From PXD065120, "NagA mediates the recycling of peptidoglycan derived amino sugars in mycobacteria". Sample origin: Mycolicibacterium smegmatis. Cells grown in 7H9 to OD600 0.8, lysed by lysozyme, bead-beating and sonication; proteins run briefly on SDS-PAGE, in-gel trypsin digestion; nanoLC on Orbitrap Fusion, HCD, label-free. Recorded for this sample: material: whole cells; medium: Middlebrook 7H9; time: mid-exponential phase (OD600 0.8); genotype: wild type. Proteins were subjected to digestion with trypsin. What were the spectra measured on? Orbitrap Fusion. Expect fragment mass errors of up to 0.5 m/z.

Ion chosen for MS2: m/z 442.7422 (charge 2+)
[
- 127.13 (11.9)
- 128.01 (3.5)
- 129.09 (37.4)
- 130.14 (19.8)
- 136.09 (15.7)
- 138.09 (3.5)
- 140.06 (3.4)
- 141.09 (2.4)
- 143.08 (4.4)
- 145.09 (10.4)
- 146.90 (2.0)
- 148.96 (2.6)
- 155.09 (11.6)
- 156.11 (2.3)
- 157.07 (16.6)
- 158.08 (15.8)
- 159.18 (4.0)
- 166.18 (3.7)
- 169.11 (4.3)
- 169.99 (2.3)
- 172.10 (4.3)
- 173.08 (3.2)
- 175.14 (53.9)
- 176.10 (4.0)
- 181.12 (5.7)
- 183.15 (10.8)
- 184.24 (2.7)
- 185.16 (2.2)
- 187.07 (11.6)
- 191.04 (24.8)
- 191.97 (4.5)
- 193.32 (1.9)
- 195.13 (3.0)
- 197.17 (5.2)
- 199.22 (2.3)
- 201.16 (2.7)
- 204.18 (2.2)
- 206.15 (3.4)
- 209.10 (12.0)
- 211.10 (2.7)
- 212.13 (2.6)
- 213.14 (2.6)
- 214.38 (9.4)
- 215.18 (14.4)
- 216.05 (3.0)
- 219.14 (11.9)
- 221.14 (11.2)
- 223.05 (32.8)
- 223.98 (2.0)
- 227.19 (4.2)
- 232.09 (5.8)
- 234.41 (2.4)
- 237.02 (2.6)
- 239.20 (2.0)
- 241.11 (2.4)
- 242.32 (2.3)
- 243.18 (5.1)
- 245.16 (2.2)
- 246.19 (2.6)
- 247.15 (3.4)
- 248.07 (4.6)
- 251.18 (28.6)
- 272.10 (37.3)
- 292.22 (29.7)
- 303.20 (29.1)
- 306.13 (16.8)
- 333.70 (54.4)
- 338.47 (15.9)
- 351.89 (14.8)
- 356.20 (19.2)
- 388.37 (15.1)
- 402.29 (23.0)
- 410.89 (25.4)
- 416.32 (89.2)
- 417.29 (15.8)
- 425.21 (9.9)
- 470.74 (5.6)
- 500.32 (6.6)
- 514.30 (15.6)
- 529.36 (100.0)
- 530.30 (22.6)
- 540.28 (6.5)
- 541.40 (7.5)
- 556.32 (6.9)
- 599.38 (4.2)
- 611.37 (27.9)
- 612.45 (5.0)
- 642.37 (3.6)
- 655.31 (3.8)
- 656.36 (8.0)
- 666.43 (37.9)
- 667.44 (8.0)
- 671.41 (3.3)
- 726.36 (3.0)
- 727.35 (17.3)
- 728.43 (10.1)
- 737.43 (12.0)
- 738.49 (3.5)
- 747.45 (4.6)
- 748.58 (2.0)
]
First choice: M(+15.99)AHLLAGR
Assignment confidence: secure, 99%
Elemental formula: C37H65N13O10S | Calculated mass: 883.4698 Da | Precursor error: +0.0 ppm | Intensity explained: 43% | Backbone bonds with an ion: 7 of 7 | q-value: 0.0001 | Neutral mass: 883.470 Da | Residues whose order the peaks leave open: none
What each peak is: y1-H2O (157.07), y1 (175.14), a2 (191.04), b2-H2O (201.16), y2-NH3 (215.18), b2 (219.14), y2 (232.09), y3 (303.20), y6²⁺ (333.70), b3 (356.20), y4 (416.32), y4 isotope (417.29), y5 (529.36), y5 isotope (530.30), y6 (666.43), y6 isotope (667.44), y7 (737.43), y7 isotope (738.49)